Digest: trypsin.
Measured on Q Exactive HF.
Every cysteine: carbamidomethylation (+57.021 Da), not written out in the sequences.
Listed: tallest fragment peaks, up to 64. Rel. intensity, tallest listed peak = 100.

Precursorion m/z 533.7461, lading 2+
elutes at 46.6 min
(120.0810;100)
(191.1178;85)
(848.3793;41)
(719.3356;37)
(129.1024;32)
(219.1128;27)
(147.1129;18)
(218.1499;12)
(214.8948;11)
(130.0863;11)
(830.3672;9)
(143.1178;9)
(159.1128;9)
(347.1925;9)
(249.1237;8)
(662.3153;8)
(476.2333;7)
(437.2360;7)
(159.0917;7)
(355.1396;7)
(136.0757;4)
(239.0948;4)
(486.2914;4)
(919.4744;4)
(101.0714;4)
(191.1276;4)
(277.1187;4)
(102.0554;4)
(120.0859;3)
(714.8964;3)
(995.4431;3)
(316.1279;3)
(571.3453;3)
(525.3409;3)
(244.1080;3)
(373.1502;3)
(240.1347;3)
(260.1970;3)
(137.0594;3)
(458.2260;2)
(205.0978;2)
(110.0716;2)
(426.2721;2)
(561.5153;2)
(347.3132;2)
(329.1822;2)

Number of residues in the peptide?
Number of residues: 9.

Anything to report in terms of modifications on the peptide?
Nope.

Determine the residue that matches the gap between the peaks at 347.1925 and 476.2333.
Gap: 129.0408 | Match: glutamate (E) | Residue mass: 129.0426

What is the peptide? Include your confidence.
AFEGWEEAK
Chance of being right: 99%

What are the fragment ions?
immonium F 120.0810, a2 191.1178, y7 848.3793, y6 719.3356, y1-H2O 129.1024, b2 219.1128, y1 147.1129, y2 218.1499, y1-NH3 130.0863, y7-H2O 830.3672, y3 347.1925, internal FE-CO 249.1237, y5 662.3153, y4 476.2333, immonium W 159.0917, internal EGW-H2O 355.1396, internal FE 277.1187, immonium E 102.0554, y8 995.4431, internal WE 316.1279, internal GW 244.1080, internal EGW 373.1502, y4-H2O 458.2260, y3-H2O 329.1822

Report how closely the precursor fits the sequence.
By calculation the m/z is 533.7456, which means an error of +0.9 ppm.

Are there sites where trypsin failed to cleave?
No missed cleavages.